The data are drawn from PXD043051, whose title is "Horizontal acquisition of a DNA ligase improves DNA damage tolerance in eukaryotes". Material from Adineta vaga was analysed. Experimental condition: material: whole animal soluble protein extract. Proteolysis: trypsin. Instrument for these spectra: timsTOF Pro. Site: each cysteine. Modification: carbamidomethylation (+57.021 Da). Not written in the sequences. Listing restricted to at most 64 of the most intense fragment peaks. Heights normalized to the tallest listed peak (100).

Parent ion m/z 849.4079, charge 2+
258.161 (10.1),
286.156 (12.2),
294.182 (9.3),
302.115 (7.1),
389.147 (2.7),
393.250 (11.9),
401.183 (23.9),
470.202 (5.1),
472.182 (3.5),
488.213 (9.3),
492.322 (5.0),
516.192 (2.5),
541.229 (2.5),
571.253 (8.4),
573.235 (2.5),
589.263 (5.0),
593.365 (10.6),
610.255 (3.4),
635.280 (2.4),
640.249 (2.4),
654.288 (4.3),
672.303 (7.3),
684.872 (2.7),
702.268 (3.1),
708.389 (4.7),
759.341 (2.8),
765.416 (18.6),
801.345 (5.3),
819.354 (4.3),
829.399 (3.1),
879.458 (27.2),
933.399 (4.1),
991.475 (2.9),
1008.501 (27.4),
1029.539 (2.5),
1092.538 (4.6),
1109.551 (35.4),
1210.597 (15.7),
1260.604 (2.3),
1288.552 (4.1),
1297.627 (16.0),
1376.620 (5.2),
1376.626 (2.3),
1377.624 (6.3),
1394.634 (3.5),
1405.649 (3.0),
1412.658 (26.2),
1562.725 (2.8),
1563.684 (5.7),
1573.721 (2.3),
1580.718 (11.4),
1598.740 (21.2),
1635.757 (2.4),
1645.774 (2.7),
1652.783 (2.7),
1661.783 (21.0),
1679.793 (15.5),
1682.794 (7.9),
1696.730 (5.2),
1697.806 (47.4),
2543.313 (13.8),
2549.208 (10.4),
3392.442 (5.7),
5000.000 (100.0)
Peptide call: VWDSTTENGDTVVFK [almost certain]
Modifications: none
Monoisotopic mass: 1696.7944 Da
Error: +4.0 ppm
Matched intensity: 60%
Cleavages seen: 13 of 14
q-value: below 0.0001
Measured neutral mass: 1696.801 Da
Annotated peaks: 1697.806 precursor | 1109.551 y10 | 1008.501 y9 | 879.458 y8 | 1412.658 y13 | 401.183 b3 | 1598.740 y14 | 765.416 y7 | 1297.627 y12 | 1210.597 y11 | 286.156 b2 | 393.250 y3 | 1580.718 y14-H2O | 593.365 y5 | 258.161 a2 | 488.213 b4 | 294.182 y2 | 571.253 b5-H2O | 672.303 b6-H2O | 302.115 internal WD | 801.345 b7-H2O | 470.202 b4-H2O | 492.322 y4 | 589.263 b5 | 708.389 y6 | 819.354 b7 | 933.399 b8 | 1394.634 y13-H2O | 991.475 y9-NH3 | 389.147 internal WDS